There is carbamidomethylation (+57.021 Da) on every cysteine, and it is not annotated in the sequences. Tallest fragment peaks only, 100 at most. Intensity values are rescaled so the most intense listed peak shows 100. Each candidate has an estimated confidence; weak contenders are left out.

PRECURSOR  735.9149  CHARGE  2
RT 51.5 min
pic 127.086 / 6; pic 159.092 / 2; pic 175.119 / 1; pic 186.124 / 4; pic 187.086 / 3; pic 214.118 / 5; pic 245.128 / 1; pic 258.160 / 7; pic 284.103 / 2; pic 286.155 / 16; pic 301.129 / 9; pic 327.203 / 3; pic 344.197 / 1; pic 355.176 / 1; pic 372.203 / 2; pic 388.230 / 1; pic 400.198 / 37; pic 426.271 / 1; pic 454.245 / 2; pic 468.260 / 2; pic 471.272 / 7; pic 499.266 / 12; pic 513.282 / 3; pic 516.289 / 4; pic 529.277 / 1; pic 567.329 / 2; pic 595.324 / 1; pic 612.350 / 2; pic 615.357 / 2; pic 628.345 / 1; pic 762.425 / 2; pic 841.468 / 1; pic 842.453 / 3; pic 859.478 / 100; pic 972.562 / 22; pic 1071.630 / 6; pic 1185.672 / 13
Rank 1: VWNVIPFVGAGVGR
Reliability: near certain, 99%
Alternatives: nothing close
Chemical formula: C70H107N19O16; Matched intensity: 92%; Backbone bonds with an ion: 9 of 13; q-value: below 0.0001; Observed mass: 1469.815 Da; Residues the ladder does not order: V1-W2, G9-A10, G11-G13
Annotated peaks: 159.092 is immonium W, 175.119 is y1, 186.124 is NV-CO internal, 214.118 is NV internal, 245.128 is PF internal, 258.160 is a2, 286.155 is b2, 301.129 is WN internal, 327.203 is NVI internal, 344.197 is PFV internal, 372.203 is a3, 388.230 is y4, 400.198 is b3, 471.272 is a4, 499.266 is b4, 513.282 is WNVI internal, 516.289 is y6, 529.277 is PFVGAG internal, 595.324 is b5-NH3, 612.350 is b5, 615.357 is y7, 762.425 is y8, 842.453 is y9-NH3, 859.478 is y9, 972.562 is y10, 1071.630 is y11, 1185.672 is y12

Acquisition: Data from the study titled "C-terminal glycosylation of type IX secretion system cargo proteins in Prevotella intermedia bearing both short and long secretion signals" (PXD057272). The sample was taken from Prevotella intermedia ATCC 25611 = DSM 20706. Sample details: strain: ATCC 25611; medium: brain-heart infusion and tryptic soy broth with hemin, vitamin K and cysteine; time: 24 h growth. Digestion: trypsin. Instrument: Orbitrap Fusion Lumos.